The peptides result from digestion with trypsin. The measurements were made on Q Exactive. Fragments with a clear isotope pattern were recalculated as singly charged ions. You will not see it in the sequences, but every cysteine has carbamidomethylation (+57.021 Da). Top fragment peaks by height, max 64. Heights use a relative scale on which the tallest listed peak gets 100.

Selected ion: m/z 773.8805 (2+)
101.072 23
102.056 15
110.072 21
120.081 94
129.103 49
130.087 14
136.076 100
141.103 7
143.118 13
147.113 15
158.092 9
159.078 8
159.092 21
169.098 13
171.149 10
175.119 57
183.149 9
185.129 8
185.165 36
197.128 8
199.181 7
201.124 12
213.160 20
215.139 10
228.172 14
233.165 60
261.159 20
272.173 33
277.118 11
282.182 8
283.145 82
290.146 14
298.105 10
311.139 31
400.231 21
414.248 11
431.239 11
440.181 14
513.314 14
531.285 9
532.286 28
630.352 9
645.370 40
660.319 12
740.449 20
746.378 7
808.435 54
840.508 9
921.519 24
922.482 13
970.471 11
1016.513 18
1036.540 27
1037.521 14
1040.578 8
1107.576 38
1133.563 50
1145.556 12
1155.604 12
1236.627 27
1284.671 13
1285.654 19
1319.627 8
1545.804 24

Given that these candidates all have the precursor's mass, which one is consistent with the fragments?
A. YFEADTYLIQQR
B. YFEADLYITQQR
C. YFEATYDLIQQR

It is B, YFEADLYITQQR. Matched b and y ions per candidate: 8 for A, 11 for B and 7 for C.

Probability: 0.99
Assignments: 175.119 -> y1; 431.239 -> y3; 532.286 -> y4; 645.370 -> y5; 808.435 -> y6; 921.519 -> y7; 1036.540 -> y8; 1107.576 -> y9; 1236.627 -> y10; 311.139 -> b2; 440.181 -> b3; 158.092 -> y1-NH3; 283.145 -> a2; 197.128 -> int. IT-H2O; 215.139 -> int. IT; 277.118 -> int. FE; 101.072 -> immonium Q; 102.056 -> immonium E; 120.081 -> immonium F; 136.076 -> immonium Y